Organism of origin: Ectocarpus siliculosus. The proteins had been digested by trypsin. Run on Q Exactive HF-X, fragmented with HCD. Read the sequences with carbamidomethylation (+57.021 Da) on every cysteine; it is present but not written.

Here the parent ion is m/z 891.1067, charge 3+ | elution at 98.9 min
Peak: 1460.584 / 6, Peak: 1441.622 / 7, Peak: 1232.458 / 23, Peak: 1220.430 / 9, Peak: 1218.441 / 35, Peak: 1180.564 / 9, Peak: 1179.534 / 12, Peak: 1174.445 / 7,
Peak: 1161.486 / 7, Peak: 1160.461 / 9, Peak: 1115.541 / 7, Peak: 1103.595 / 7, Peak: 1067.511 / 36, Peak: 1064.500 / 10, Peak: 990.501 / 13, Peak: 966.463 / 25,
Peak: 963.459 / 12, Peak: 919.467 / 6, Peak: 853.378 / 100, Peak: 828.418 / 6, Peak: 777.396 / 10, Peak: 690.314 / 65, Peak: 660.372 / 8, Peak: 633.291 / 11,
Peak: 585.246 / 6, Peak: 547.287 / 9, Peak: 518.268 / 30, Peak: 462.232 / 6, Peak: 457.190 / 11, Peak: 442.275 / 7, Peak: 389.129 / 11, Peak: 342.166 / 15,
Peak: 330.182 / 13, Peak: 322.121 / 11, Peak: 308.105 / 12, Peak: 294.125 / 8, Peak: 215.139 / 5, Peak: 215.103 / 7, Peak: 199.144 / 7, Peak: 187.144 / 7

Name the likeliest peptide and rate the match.
VVSNFIMQALSGEDITIYGDGGQTR (99%)

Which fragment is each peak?
518.268 is y5 | 633.291 is y6 | 690.314 is y7 | 853.378 is y8 | 966.463 is y9 | 1067.511 is y10 | 199.144 is b2 | 547.287 is b5 | 660.372 is b6 | 919.467 is b8 | 990.501 is b9 | 1103.595 is b10 | 187.144 is int(IT-CO) | 215.139 is int(IT) | 389.129 is int(SGED) | 462.232 is int(SNFI)

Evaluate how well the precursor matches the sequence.
theoretical_mz=891.1059; error=+0.9 ppm.

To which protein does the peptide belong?
UDP-glucuronic acid decarboxylase 1 (Esi_0915_0001, D7G8T6), residues 113 to 137.